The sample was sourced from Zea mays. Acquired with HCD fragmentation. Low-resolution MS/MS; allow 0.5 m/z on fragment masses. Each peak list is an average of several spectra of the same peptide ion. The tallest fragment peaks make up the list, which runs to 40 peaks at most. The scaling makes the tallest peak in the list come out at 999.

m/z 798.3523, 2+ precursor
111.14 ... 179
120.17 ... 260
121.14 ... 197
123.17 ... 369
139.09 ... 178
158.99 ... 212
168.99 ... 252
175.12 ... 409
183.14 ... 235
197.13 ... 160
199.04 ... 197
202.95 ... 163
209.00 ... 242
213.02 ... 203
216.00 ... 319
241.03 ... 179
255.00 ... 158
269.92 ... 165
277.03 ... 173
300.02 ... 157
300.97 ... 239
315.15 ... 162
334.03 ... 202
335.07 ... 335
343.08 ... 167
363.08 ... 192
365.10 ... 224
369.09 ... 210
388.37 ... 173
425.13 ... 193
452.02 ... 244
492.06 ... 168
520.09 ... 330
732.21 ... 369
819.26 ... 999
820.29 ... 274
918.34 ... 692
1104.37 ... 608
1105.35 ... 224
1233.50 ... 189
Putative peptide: TGGFEWVSPDETDR
Confidence: very strong, 99%
Competing matches: none in contention
Mods: none
Elemental formula: C69H98N18O26
Assigned peaks: y(1) = 175.12 | y(4) = 520.09 | y(6) = 732.21 | y(7) = 819.26 | y(8) = 918.34 | y(9) = 1104.37 | y(10) = 1233.50 | b(3) = 216.00 | b(4) = 363.08 | b(5) = 492.06 | b(3)-NH3 = 199.04 | a(4) = 335.07 | Imm-F = 120.17 | y(7) M+1 = 820.29 | y(9) M+1 = 1105.35